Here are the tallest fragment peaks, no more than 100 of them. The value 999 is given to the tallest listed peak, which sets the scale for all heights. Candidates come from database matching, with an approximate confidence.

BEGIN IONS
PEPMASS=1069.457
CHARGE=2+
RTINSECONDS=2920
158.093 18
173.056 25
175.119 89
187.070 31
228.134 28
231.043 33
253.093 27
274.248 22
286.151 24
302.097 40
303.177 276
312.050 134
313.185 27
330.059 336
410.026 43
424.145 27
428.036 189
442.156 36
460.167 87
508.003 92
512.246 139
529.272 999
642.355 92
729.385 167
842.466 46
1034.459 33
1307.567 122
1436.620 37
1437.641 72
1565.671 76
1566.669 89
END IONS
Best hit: DGETGIEEGC(gsh)LSIPEQR - 85%
PTMs: glutathionylation on C10; Elemental formula: C84H136N24O37S2; Calculated mass: 2136.8940 Da; Matched intensity: 69%; Cleavages seen: 12 of 16; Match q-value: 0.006; Protein match: Peptide deformylase (def, A6TEU0); Position in protein: 82-98; Residues the ladder does not order: D1-G2, T4-G5, G9-C10, P14-E15
Peak assignments:
y1-NH3	158.09
b2	173.06
y1	175.12
GE internal	187.07
y2-NH3	286.15
b3	302.10
y2	303.18
b5-H2O	442.16
b5	460.17
y4-NH3	512.25
y4	529.27
y5	642.36
y6	729.39
y7	842.47
y9	1307.57
y10	1436.62
y11	1565.67
y11 iso1	1566.67

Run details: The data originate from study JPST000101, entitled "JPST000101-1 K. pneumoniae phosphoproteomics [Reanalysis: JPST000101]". The sample is from Klebsiella pneumoniae. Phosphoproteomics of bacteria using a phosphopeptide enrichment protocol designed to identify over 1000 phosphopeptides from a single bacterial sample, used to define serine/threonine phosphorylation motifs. Enzyme: trypsin. Acquisition was done on TripleTOF 5600.